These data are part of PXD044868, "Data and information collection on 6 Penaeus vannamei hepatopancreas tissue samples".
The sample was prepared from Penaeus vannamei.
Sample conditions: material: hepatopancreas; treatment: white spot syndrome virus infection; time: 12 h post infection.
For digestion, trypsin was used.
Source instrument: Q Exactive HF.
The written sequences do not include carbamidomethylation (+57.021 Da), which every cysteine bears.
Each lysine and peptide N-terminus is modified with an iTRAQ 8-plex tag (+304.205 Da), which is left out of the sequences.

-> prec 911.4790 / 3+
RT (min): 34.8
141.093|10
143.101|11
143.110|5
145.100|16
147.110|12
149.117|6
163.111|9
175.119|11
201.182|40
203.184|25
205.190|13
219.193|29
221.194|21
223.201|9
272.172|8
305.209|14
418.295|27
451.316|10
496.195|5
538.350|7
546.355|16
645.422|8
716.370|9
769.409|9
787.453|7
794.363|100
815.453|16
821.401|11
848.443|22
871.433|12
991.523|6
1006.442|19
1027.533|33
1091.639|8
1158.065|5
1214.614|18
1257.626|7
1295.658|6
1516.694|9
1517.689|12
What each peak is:
451.316 → y1
538.350 → y2
1091.639 → y7
1158.065 → y17²⁺
418.295 → b1
546.355 → b2
645.422 → b3
991.523 → b6
821.401 → b11²⁺
What it could be: {"LQVACDESYRDPTNLQSK": 0.90}
Mods: only the fixed ones
Chemical formula: C102[13C]14H190N32[15N]2O39S
Calculated monoisotopic mass: 2731.4061 Da
Error: +3.3 ppm
Share of listed intensity explained: 16%
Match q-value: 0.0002
Order taken from the database: A4-D6, E7-D11, P12-Q16